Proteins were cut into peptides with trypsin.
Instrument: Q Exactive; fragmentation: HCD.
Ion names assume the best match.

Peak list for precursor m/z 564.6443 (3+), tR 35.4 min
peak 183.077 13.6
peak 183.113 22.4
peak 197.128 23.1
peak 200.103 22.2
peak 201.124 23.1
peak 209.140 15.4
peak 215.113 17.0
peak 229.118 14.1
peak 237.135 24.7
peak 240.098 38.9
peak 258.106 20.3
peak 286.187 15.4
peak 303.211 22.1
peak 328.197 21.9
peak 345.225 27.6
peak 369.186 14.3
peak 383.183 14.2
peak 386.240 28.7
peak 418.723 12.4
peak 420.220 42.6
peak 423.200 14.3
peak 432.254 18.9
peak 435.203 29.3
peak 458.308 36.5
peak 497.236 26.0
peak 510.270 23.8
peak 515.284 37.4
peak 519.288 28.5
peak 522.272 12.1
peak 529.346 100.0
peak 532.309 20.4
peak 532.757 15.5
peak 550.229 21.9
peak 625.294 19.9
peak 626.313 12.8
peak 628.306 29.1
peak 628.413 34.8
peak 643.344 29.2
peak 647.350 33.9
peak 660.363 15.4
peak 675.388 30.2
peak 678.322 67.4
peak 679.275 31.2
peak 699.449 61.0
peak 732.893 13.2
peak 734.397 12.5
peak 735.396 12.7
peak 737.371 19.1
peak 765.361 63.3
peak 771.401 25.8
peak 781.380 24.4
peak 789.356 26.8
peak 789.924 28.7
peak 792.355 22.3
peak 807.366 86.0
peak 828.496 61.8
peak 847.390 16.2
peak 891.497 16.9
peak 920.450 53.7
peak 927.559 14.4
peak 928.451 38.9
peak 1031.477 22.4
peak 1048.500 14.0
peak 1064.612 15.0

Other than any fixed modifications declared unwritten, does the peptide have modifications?
None.

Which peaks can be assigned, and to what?
ion	m/z
y2-NH3	215.113
y3-NH3	328.197
y3	345.225
b6 2+	383.183
y4	458.308
b8 2+	497.236
y5	529.346
b9 2+	532.757
b5	628.306
y6	628.413
y12 2+	675.388
y7	699.449
y13 2+	732.893
a6	737.371
b6	765.361
y14 2+	789.924
y8	828.496
b7-NH3	847.390
y9	927.559
y10	1064.612

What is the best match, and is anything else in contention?
1. LNDERHVEAVAIIGR (99%)
Likely interfering peptide: KASVEQQLEDMERK, 3+, precursor 564.28. Ions: y2 303.211, b4 386.240, y3 432.254, b5 515.284, b6 643.344, y5 678.322, b7 771.401, y6 807.366, y7 920.450, y8 1048.500